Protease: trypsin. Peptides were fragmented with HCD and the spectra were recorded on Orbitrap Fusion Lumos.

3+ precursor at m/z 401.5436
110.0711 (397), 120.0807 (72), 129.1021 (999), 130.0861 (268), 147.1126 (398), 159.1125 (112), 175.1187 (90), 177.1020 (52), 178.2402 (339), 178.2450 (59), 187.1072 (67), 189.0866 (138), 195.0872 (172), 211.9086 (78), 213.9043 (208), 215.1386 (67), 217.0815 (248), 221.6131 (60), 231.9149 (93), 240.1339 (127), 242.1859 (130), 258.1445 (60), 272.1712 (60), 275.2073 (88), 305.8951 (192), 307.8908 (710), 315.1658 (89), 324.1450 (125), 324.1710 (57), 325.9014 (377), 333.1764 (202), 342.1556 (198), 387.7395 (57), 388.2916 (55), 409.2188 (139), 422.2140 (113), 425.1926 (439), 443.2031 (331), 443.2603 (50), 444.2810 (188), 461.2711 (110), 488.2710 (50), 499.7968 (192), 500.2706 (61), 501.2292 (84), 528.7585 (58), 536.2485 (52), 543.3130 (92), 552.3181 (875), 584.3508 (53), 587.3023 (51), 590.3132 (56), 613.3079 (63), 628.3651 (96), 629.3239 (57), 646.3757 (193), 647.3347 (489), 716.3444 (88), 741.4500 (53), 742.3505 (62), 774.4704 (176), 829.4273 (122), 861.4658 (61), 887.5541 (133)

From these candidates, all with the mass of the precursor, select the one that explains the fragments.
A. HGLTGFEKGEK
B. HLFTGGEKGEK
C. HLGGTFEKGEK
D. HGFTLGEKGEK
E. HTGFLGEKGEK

D.

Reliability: 0.99
Peaks accounted for: imm(H) = 110.0711 | imm(F) = 120.0807 | y1-H2O = 129.1021 | y1-NH3 = 130.0861 | y1 = 147.1126 | b2 = 195.0872 | y2-H2O = 258.1445 | y3-H2O = 315.1658 | b3-H2O = 324.1450 | y6 2+ = 324.1710 | y3 = 333.1764 | b3 = 342.1556 | b4-H2O = 425.1926 | b4 = 443.2031 | y4-H2O = 443.2603 | y4 = 461.2711 | b10 2+ = 528.7585 | y5 = 590.3132 | b6 = 613.3079 | y6-H2O = 629.3239 | y6 = 647.3347 | b7 = 742.3505 | y8 = 861.4658